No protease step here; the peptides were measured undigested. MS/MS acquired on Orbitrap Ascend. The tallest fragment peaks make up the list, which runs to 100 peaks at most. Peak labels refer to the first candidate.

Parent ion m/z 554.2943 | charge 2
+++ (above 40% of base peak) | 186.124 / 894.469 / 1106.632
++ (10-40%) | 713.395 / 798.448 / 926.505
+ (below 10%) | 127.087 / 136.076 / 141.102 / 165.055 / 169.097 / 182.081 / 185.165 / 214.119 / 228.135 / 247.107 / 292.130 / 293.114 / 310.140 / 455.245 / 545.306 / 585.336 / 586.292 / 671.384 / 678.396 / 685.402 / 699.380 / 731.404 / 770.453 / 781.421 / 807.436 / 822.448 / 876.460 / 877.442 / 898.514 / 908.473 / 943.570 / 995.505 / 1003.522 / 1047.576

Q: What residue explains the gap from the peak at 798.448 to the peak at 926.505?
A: It works out to 128.057, which fits glutamine (Q) (residue mass 128.059).

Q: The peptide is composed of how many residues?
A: 9 residues long.

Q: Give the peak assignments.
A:
| m/z | ion |
|---|---|
| 182.08 | y1 |
| 310.14 | y2 |
| 678.40 | y5 |
| 807.44 | y6 |
| 894.47 | y7 |
| 214.12 | b2 |
| 586.29 | b5 |
| 699.38 | b6 |
| 798.45 | b7 |
| 926.51 | b8 |
| 292.13 | y2-H2O |
| 293.11 | y2-NH3 |
| 876.46 | y7-H2O |
| 877.44 | y7-NH3 |
| 781.42 | b7-NH3 |
| 455.25 | b8-NH3++ |
| 186.12 | a2 |
| 671.38 | a6 |
| 770.45 | a7 |
| 898.51 | a8 |
| 228.14 | int. VQ |
| 136.08 | Y immonium |

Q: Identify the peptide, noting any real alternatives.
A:
1) NVSERLVQY - near certain

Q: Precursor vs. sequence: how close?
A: theoretical_mz=554.2933; error=+1.8 ppm.

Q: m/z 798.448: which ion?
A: mz=798.448; ion=b7; description=the first 7 residues (NVSERLV), charge 1+

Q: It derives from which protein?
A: Amine oxidase [flavin-containing] A (MAOA, P21397), residues 92 to 100.

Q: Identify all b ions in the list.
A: b2, b5, b6, b7 and b8.